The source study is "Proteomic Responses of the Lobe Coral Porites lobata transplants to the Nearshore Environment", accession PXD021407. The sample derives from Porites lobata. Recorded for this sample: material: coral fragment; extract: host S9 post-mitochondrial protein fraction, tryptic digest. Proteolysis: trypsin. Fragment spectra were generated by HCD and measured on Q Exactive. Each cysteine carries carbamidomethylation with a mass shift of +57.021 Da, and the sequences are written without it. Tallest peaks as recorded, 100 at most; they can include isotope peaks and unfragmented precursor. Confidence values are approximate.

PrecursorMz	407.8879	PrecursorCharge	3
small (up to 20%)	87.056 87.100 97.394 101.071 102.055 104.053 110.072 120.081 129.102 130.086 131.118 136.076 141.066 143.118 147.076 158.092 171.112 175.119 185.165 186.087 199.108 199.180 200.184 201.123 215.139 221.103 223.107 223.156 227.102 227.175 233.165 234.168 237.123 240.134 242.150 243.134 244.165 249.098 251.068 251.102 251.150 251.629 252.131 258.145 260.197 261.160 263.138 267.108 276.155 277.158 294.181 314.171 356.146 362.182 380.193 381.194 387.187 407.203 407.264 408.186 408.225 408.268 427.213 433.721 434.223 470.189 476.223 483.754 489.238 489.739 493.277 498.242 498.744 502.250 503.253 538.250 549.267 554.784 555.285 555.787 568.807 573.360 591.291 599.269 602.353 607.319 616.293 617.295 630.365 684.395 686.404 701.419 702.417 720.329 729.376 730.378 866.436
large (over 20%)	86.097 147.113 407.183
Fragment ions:
y(1)+: 147.113
y(2)+: 276.155
y(4)+: 502.250
y(4)++: 251.629
y(5)+: 616.293
y(6)+: 729.376
y(7)+: 866.436
y(7)++: 433.721
y(8)++: 498.242
y(9)++: 554.784
b(2)+: 227.175
b(4)+: 493.277
y(1)-H2O+: 129.102
y(1)-NH3+: 130.086
y(2)-H2O+: 258.145
y(3)-H2O+: 387.187
y(5)-NH3+: 599.269
y(8)-H2O++: 489.238
a(2)+: 199.180
internal PE-CO: 199.108
internal LE-CO: 215.139
internal HI-CO: 223.156
internal PE: 227.102
internal LE: 243.134
internal EH-H2O: 249.098
internal HI: 251.150
internal EH: 267.108
internal PEE: 356.146
internal LEH-H2O: 362.182
internal LEH: 380.193
internal NPEE: 470.189
immonium L/I: 86.097
immonium N: 87.056
immonium E: 102.055
immonium H: 110.072
immonium L/I isotope: 87.100
a(2)+ isotope: 200.184
y(4)++ isotope: 252.131
y(2)+ isotope: 277.158
internal LEH isotope: 381.194
y(7)++ isotope: 434.223
y(8)-H2O++ isotope: 489.739
y(8)++ isotope: 498.744
y(4)+ isotope: 503.253
y(9)++ isotope: 555.285
y(9)++ 2nd isotope: 555.787
y(5)+ isotope: 617.295
y(6)+ isotope: 730.378
Hits:
- LLEHINPEEK: 99%
Modifications: none; Calculated mass: 1220.6401 Da; Precursor error: +1.4 ppm; Protein: TCTP domain-containing protein (PLOB_00012426, A0ABN8NDP6); Taxon: Porites lobata; Observed mass: 1220.642 Da; Residues whose order the peaks leave open: P7-E8